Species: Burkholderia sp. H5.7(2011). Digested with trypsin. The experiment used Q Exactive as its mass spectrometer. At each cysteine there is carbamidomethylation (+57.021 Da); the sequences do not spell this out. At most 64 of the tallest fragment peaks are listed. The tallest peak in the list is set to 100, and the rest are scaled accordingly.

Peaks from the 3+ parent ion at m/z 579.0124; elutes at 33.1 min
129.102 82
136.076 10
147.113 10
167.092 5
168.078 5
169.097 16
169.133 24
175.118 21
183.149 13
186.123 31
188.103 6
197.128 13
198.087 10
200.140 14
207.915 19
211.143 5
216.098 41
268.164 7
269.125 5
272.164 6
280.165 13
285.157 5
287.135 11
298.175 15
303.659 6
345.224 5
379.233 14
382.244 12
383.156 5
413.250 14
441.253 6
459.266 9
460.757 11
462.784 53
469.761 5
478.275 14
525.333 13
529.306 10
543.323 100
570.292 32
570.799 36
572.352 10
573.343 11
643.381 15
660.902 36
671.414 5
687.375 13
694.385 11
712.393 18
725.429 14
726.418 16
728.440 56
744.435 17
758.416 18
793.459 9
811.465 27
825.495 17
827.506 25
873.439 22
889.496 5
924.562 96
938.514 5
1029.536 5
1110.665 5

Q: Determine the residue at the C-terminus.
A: Arginine, written R.

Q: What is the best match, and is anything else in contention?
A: NTAKPISVPVGKPTLGR
Chance of being right: 0.99

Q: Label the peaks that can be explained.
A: y5 = 543.323 | y9 = 924.562 | y7 = 728.440 | y9^2+ = 462.784 | b2 = 216.098 | y13^2+ = 660.902 | int. GK = 186.123 | b8 = 811.465 | y8 = 827.506 | int. VP-CO = 169.133 | y1 = 175.118 | b7 = 712.393 | int. PIS = 298.175 | int. AK = 200.140 | int. PI-CO = 183.149 | int. PIS-H2O = 280.165 | int. VP = 197.128 | int. PVGK = 382.244 | b3 = 287.135 | b7-H2O = 694.385 | precursor-NH3^3+ = 573.343 | b2-H2O = 198.087 | b8-H2O = 793.459 | y5^2+ = 272.164 | a2 = 188.103 | b3-H2O = 269.125 | int. PI = 211.143 | y11 = 1110.665 | y3 = 345.224 | y6 = 671.414
Probable co-eluting peptide: QGVDADINGLR (2+, m/z 579.30): b3 = 285.157 | y4 = 459.266 | y5 = 572.352 | y6 = 687.375 | y7 = 758.416 | y8 = 873.439 | y10 = 1029.536